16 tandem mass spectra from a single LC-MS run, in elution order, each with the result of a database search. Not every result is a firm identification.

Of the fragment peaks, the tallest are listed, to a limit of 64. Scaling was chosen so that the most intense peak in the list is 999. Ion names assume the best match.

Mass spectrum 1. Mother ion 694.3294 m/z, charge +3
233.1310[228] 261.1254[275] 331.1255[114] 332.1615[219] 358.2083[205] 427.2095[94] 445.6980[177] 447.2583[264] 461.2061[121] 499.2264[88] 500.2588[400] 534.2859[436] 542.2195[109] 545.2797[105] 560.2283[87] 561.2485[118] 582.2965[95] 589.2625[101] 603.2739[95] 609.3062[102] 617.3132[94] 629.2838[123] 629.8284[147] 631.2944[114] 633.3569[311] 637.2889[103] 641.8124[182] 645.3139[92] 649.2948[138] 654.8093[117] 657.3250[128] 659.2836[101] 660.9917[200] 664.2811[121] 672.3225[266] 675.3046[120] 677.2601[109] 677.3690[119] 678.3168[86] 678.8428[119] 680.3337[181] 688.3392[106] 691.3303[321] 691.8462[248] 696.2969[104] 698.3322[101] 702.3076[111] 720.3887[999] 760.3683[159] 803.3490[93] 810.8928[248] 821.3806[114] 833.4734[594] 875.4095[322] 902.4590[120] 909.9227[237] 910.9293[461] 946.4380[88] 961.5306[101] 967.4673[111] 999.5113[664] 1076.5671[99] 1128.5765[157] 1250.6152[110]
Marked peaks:
* 358.21 = y4
* 902.46 = y9
* 999.51 = y10 +P
* 500.26 = y10++
* 760.37 = y16++
* 810.89 = y17++ +T
* 875.41 = y18++ +E
* 967.47 = y20++ +LA
* 645.31 = y20+++
* 261.13 = b2 +M[Oxidation]L
* 332.16 = b3 +A
* 461.21 = b4 +E
* 649.29 = b6 +TS
* 821.38 = b8 +AT
* 910.93 = b18++
* 672.32 = y14-H2O++
* 702.31 = b7-H2O
* 803.35 = b8-H2O
* 233.13 = a2
Candidate peptides:
* M[Oxidation]LAETSATSSSPSDDVKPGGK, probability 99%
Precursor error: +1.6 ppm; Matched intensity: 36%

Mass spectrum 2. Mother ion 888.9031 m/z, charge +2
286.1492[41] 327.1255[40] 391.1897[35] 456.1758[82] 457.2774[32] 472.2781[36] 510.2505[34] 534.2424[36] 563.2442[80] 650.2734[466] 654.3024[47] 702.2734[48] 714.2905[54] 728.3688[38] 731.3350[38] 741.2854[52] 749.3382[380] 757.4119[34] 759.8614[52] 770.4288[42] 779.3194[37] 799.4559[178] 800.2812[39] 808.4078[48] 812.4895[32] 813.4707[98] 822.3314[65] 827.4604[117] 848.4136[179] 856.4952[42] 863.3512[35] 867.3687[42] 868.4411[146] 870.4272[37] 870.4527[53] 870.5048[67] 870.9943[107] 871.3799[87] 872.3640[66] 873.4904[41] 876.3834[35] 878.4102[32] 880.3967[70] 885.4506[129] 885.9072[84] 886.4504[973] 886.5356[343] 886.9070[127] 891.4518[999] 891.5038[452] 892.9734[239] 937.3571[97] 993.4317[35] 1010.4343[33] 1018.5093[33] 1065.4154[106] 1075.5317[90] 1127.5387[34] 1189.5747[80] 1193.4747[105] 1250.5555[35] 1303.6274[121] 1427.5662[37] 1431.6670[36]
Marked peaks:
* 391.19 = y3 +ESR
* 563.24 = y5 +GD
* 650.27 = y6 +S
* 749.34 = y7 +V
* 848.41 = y8 +V
* 1018.51 = y10 +GL
* 1075.53 = y11 +G
* 1189.57 = y12 +N
* 1303.63 = y13 +N
* 1431.67 = y15 +GA
* 759.86 = y16++ +S
* 702.27 = b7
* 1127.54 = b12
* 731.34 = y7-H2O
* 456.18 = b5-H2O
* 741.29 = b8-H2O
* 1010.43 = b11-H2O
* 880.40 = precursor-NH3++
Candidate peptides:
* EESGANNGGLVVSGDESR, probability 99%
Precursor error: -0.3 ppm; Matched intensity: 25%

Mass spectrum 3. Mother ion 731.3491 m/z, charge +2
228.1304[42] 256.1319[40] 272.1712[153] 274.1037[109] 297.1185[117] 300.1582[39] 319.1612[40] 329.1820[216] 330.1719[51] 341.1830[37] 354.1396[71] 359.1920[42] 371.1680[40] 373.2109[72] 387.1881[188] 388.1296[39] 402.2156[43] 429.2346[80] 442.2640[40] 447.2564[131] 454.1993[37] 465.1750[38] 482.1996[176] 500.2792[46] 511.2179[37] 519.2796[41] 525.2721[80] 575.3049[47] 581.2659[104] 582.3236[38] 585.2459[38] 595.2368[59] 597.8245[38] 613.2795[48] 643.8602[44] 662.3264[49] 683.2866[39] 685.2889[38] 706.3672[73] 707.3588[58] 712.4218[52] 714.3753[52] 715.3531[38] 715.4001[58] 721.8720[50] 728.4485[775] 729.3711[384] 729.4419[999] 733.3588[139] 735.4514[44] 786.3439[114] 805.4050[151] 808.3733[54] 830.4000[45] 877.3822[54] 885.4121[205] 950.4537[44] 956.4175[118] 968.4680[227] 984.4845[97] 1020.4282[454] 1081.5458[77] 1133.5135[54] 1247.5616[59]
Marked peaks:
* 1020.43 = y9
* 1133.51 = y10 +L
* 1247.56 = y11 +N
* 329.18 = b3 +TIN
* 442.26 = b4 +L
* 968.47 = b9
* 950.45 = b9-H2O
Candidate peptides:
* TINLPDNEAEAM[Oxidation]K, probability 90%
Precursor error: +1.3 ppm; Matched intensity: 15%

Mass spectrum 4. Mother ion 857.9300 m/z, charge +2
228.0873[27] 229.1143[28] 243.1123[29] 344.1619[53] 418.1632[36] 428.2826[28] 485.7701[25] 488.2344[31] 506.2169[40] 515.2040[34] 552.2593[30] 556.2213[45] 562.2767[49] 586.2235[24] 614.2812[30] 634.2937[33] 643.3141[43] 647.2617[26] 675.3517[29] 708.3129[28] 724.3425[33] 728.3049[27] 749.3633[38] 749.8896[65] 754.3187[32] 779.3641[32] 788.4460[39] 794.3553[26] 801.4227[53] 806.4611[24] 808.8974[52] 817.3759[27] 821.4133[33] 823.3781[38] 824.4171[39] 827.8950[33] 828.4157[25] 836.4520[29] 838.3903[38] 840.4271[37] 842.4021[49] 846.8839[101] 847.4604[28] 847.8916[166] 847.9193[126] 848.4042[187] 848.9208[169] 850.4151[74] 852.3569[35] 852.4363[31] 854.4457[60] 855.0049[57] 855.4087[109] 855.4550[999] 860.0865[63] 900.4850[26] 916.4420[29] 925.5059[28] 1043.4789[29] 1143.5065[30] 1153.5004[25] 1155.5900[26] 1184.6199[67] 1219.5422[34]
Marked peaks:
* 562.28 = y5
* 675.35 = y6 +L
* 788.45 = y7 +L
* 925.51 = y8 +H
* 1184.62 = y11 +TGT
* 749.89 = y14++ +NSL
* 418.16 = b4
* 614.28 = b6-H2O
* 848.92 = precursor-H2O++
Candidate peptides:
* TDNSLTGTHLLC[Carbamidomethyl]AVGR, probability 90%
Precursor error: -0.8 ppm; Matched intensity: 13%

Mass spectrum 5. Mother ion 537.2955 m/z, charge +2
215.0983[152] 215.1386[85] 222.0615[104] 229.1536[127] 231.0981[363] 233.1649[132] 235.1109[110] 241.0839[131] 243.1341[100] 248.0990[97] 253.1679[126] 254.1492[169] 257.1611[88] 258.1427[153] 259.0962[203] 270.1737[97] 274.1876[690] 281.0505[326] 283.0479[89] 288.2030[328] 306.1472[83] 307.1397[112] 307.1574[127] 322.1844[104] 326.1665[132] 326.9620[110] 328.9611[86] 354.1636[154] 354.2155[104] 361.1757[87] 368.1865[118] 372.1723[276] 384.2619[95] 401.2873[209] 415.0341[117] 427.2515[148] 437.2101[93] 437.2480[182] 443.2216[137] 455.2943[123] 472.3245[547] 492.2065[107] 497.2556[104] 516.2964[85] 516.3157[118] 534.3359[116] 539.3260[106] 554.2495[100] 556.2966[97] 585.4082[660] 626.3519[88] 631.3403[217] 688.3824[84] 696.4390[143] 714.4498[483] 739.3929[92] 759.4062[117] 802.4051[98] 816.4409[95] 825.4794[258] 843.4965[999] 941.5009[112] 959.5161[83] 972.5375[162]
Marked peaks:
* 288.20 = y2 +LR
* 401.29 = y3 +L
* 472.32 = y4 +A
* 585.41 = y5 +I
* 714.45 = y6 +E
* 843.50 = y7 +E
* 972.54 = y8 +E
* 231.10 = b2 +TE
* 384.26 = y3-NH3
* 455.29 = y4-NH3
* 696.44 = y6-H2O
* 825.48 = y7-H2O
Candidate peptides:
* TEEEIALLR, probability 99%
Precursor error: +0.0 ppm; Matched intensity: 39%

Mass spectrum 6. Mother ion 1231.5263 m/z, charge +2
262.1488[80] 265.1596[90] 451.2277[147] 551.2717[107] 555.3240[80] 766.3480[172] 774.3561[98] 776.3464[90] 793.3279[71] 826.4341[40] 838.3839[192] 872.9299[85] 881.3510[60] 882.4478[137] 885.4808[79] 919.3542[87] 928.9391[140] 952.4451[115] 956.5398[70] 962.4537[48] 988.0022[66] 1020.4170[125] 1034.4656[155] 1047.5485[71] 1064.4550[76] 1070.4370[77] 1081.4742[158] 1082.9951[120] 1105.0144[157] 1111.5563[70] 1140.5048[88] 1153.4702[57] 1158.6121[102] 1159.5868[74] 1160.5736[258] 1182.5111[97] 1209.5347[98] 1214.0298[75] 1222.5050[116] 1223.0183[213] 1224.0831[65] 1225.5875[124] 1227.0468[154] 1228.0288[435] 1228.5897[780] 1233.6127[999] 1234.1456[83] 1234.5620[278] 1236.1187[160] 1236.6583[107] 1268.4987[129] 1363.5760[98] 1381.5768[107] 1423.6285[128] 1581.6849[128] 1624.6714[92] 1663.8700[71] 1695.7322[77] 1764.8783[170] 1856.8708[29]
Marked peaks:
* 262.15 = y2 +SR
* 551.27 = y5 +TST
* 838.38 = y8 +ADT
* 1081.47 = y10 +NE
* 1423.63 = y13 +NDI
* 1581.68 = y15 +GT
* 881.35 = b8
* 1153.47 = b11 +GTN
* 1268.50 = b12 +D
* 1381.58 = b13 +I
* 1624.67 = b15 +NE
* 1064.46 = y10-NH3
* 1363.58 = b13-H2O
* 1222.51 = precursor-H2O++
* 1223.02 = precursor-NH3++
Candidate peptides:
* DSEFLSDSGTNDINEADTTSTSR, probability 90%
Precursor error: +0.6 ppm; Matched intensity: 21%

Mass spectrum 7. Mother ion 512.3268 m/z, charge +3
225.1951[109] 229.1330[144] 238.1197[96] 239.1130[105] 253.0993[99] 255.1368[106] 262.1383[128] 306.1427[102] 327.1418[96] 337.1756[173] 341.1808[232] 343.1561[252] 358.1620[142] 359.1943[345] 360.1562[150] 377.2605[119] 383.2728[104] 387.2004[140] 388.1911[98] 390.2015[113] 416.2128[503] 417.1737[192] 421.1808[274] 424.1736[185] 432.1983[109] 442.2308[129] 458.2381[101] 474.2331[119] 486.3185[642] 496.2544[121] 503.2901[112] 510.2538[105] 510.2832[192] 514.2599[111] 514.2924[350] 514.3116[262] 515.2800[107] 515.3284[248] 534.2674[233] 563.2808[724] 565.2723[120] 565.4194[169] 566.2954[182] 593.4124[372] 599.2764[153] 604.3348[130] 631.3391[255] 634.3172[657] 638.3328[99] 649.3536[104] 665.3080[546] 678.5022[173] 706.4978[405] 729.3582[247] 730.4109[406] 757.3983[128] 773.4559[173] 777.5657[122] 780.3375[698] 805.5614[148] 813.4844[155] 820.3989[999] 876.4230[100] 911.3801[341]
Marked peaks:
* 631.34 = y5
* 730.41 = y6 +V
* 383.27 = b3 +LLR
* 593.41 = b5 +PL
* 706.50 = b6 +L
* 805.56 = b7 +V
* 565.42 = a5
* 678.50 = a6
* 777.57 = a7
Candidate peptides:
* LLRPLLVVENLQK, probability 90%
Precursor error: -1.4 ppm; Matched intensity: 15%
Probably co-isolated: SIWAFGPDK, 2+, precursor 510.76. Ions: y2 262.14, y3 359.19, b3 387.20, y4 416.21, b4 458.24, y5 563.28, y6 634.32, y7 820.40

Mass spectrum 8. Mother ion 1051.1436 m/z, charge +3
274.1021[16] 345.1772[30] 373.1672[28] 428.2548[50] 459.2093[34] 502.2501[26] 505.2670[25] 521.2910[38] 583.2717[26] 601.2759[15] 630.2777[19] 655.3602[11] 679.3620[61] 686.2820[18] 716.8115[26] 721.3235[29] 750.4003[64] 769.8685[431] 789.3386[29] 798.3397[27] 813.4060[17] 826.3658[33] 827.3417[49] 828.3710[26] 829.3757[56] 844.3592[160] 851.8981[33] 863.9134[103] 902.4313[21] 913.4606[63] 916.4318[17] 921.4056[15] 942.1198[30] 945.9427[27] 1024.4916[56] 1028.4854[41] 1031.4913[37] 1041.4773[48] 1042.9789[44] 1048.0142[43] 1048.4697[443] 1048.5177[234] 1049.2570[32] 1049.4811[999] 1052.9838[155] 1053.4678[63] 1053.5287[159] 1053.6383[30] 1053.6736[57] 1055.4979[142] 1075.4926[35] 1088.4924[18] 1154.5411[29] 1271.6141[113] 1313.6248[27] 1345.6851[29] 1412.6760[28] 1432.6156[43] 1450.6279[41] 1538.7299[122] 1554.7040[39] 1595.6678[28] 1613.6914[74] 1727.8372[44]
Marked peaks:
* 521.29 = y5
* 679.36 = y7 +GT
* 750.40 = y8 +A
* 913.46 = y9 +Y
* 1028.49 = y10 +D
* 1313.62 = y13 +DGL
* 1538.73 = y15 +PQ
* 769.87 = y15++
* 1154.54 = y22++
* 459.21 = b4
* 601.28 = b6 +AA
* 844.36 = b8 +NE
* 1088.49 = b10 +PF
* 1450.63 = b14
* 1613.69 = b15 +Y
* 583.27 = b6-H2O
* 826.37 = b8-H2O
* 827.34 = b8-NH3
* 1432.62 = b14-H2O
* 1595.67 = b15-H2O
Candidate peptides:
* EVTEAANEPFSSSTYPQDGLDYAGTSSISK, probability 90%
Precursor error: -2.0 ppm; Matched intensity: 28%

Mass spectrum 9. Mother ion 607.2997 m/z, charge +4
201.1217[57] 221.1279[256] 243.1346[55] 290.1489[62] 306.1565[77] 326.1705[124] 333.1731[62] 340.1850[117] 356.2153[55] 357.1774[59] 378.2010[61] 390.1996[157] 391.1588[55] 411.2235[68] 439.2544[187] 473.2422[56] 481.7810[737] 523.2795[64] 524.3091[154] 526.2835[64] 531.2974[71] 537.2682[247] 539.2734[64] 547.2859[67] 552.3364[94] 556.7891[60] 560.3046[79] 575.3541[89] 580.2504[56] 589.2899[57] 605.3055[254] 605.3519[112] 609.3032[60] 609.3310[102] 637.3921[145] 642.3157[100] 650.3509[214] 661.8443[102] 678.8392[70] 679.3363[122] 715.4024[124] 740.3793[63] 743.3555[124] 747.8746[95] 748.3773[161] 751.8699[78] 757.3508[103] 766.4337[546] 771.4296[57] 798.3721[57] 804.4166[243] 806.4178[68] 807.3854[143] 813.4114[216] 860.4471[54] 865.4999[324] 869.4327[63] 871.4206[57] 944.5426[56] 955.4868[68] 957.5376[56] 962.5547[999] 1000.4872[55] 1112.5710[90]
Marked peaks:
* 333.17 = y3 +GEK
* 390.20 = y4 +G
* 537.27 = y5 +F
* 650.35 = y6 +L
* 813.41 = y7 +Y
* 678.84 = b11++
* 743.36 = b12++ +E
* 807.39 = b13++ +Q
* 340.19 = b3-NH3
* 798.37 = b13-H2O++
Candidate peptides:
* KLDELRDEIEDEQYLFGGEK, probability 90%
Precursor error: +2.0 ppm; Matched intensity: 16%
Probably co-isolated: TFPVEILYTK, 2+, precursor 605.84. Ions: y3 411.22, y4 524.31, y5 637.39, y6 766.43, y7 865.50, y8 962.55

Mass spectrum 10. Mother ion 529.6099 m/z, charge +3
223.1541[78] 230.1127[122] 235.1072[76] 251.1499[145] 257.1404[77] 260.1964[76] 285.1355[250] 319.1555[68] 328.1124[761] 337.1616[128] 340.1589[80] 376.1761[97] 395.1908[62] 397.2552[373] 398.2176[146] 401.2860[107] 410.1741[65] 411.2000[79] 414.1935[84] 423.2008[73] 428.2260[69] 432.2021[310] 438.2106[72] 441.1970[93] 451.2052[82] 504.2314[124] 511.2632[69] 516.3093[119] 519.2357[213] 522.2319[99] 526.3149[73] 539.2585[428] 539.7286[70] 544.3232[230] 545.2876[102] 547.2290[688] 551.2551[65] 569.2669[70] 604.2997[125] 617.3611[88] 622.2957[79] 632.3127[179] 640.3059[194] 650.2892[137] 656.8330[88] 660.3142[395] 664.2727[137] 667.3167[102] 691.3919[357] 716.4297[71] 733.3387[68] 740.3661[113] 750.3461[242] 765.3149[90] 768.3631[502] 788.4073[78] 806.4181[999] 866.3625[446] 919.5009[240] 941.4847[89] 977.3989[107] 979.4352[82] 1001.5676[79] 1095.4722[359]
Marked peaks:
* 401.29 = y3 +LIR
* 516.31 = y4 +D
* 617.36 = y5 +T
* 716.43 = y6 +V
* 1001.57 = y9 +GLD
Candidate peptides:
* LYGDHGLDVTDLIR, probability 90%
Precursor error: -1.4 ppm; Matched intensity: 4%

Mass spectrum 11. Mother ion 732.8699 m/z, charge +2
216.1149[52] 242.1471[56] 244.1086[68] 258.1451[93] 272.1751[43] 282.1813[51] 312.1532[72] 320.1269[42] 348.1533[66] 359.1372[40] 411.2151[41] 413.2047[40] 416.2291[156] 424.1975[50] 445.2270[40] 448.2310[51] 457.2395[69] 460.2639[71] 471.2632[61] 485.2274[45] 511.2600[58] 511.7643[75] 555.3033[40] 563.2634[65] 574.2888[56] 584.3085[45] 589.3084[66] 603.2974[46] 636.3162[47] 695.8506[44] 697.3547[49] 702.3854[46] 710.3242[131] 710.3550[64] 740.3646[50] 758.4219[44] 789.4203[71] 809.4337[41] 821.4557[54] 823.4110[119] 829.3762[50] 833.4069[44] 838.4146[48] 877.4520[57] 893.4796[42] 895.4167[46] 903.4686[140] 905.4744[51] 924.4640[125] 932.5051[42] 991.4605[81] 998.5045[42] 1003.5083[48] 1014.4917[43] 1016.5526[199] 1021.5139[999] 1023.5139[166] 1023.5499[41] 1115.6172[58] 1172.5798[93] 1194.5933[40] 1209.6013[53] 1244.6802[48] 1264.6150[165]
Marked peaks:
* 448.23 = y3 +C[Carbamidomethyl]IR
* 563.26 = y4 +D
* 710.32 = y5 +F
* 823.41 = y6 +L
* 924.46 = y7 +T
* 1021.51 = y8 +P
* 511.26 = y8++
* 1264.62 = y10 +GW
* 258.15 = b3 +SIG
* 1003.51 = y8-H2O
* 574.29 = internal-PTLFD
Candidate peptides:
* SIGWPTLFDC[Carbamidomethyl]IR, probability 99%
Precursor error: +1.5 ppm; Matched intensity: 37%
Probably co-isolated: AFEVLNSLEVWR, 2+, precursor 731.89. Ions: b3 348.15, y3 460.26, y4 589.31, y6 789.42, y7 903.47, y8 1016.55, y9 1115.62

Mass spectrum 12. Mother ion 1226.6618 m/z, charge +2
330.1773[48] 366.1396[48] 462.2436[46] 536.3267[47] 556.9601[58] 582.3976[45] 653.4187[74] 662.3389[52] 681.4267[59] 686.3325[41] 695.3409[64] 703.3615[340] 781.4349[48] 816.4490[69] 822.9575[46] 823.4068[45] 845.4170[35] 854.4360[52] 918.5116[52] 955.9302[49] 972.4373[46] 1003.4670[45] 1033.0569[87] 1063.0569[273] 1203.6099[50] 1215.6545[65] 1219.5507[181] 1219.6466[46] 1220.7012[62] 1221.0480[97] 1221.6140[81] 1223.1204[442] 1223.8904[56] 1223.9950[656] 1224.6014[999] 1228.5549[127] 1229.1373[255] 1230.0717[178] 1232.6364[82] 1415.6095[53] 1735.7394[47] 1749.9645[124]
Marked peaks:
* 703.36 = y7
* 816.45 = y8 +L
* 1232.64 = y12
* 1063.06 = y21++
* 1220.70 = b12
* 1749.96 = b17
* 686.33 = y7-NH3
Candidate peptides:
* ITLPANAPISEIESSLLPSTEAAK, probability 60%
* none of these, probability 40%

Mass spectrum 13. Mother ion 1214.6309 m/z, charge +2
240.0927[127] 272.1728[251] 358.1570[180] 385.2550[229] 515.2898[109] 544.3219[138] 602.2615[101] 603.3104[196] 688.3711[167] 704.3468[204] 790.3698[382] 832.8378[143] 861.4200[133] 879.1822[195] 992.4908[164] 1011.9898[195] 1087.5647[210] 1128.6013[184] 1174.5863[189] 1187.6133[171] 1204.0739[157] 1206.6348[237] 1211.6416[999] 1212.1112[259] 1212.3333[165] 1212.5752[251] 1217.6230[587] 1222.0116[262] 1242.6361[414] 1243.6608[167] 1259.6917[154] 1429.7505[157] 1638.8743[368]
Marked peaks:
* 272.17 = y2 +PR
* 385.26 = y3 +L
* 688.37 = y6 +ATM
* 1128.60 = y10
* 1242.64 = y11 +N
* 1638.87 = y15
* 790.37 = b7
* 992.49 = y18-H2O++
Candidate peptides:
* GQQIFESPISVNPETIATMLPR, probability 90%
Precursor error: +0.2 ppm; Matched intensity: 28%

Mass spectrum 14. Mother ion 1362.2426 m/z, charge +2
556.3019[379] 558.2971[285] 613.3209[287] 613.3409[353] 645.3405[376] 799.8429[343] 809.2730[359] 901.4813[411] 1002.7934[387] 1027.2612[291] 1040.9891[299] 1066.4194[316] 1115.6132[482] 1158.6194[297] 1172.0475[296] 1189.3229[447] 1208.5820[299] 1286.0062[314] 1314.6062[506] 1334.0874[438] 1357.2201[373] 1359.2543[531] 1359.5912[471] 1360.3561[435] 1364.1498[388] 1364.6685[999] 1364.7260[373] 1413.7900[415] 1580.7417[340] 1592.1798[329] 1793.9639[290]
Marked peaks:
* 556.30 = y6
* 613.32 = y7 +G
* 1115.61 = b11
* 1413.79 = b14 +GIQ
Candidate peptides:
* FTPTQVGAIISGIQPGLTMVVGPPGTGK, probability 60%
* none of these, probability 40%

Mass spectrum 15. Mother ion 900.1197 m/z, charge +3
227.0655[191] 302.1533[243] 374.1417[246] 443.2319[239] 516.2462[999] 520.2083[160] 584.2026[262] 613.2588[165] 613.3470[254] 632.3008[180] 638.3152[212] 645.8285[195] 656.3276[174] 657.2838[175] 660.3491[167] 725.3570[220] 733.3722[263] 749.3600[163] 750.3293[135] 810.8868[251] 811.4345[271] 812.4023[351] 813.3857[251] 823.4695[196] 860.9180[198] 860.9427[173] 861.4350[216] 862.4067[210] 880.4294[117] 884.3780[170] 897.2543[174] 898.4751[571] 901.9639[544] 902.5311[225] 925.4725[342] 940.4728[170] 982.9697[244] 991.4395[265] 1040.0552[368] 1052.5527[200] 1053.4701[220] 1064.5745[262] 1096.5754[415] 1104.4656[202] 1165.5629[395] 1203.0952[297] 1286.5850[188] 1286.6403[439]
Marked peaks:
* 638.32 = y5
* 725.36 = y6 +S
* 812.40 = y7 +S
* 925.47 = y8 +L
* 1040.06 = y20++
* 1165.56 = b12
Candidate peptides:
* SAAAMSTFGDILPAQAAGLLSSFTNTR, probability 60%
* none of these, probability 40%

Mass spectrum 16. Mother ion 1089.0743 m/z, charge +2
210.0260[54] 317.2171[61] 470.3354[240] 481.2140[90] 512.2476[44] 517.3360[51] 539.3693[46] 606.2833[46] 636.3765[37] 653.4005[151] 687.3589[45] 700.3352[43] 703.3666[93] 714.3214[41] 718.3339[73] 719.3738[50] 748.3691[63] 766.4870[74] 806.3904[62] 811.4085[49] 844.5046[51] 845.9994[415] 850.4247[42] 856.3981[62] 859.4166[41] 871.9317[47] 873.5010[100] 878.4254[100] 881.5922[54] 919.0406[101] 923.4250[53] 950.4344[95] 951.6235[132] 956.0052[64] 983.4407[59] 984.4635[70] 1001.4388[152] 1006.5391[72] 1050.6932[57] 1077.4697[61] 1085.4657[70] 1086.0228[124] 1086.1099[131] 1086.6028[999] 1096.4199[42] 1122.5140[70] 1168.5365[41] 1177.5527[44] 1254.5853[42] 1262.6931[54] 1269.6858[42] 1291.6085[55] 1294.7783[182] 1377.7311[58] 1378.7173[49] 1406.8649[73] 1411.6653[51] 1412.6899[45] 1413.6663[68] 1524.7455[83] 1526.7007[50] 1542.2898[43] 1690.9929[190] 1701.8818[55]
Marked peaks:
* 606.28 = y5
* 950.43 = y8 +C[Carbamidomethyl]LA
* 1177.55 = y10 +VQ
* 1411.67 = y12 +SF
* 1524.75 = y13 +I
* 653.40 = b7
* 766.49 = b8 +I
* 636.38 = b7-NH3
Candidate peptides:
* IAALNAVISFVQC[Carbamidomethyl]LANSTER, probability 90%
Precursor error: +1.4 ppm; Matched intensity: 10%

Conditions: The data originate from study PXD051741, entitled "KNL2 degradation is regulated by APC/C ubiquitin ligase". Sample organism: Arabidopsis thaliana. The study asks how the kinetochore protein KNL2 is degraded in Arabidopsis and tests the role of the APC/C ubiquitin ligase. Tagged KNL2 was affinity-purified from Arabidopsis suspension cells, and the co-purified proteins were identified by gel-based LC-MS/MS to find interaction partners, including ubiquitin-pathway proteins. Conditions of this sample: extract: IgG bead affinity purification, in-gel tryptic digest. Digest: trypsin. Mass spectrometer: maXis.